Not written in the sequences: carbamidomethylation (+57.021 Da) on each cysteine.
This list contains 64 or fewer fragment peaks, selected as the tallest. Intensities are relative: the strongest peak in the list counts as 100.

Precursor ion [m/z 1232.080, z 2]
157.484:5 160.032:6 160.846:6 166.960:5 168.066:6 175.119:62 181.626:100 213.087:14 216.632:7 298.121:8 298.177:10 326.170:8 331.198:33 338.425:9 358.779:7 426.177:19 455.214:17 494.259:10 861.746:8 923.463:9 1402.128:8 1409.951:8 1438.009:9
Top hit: (-17.03)-QWQPDIEWAQQFGGAIMYPSK (0.90)
Matched intensity: 28%; Bonds covered: 5 of 20; Neutral mass: 2462.145 Da
Interpreted peaks:
y3: 331.198
b3: 426.177
internal PDIE: 455.214
y4: 494.259
y9: 923.463
b2: 298.121
internal PDI: 326.170

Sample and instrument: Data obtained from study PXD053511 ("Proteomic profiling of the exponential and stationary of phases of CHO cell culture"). The material is from Cricetulus griseus. Cells treated briefly with cycloheximide, pelleted, RIPA lysis with sonication, semi-automated SP3 tryptic digestion; nano-LC C18 (50 cm PepMap) 140 min gradient, Orbitrap Eclipse positive-mode DDA with HCD, Orbitrap MS2. Recorded for this sample: strain: CHO-K1GS (non-antibody producing); material: cell pellet; medium: CD FortiCHO with 4 mM L-glutamine; treatment: cycloheximide before harvest; dose: 100 µg/ml for 5 min; time: 96 h (exponential phase). Cleavage enzyme: trypsin. Instrument and fragmentation method: Orbitrap Eclipse, HCD.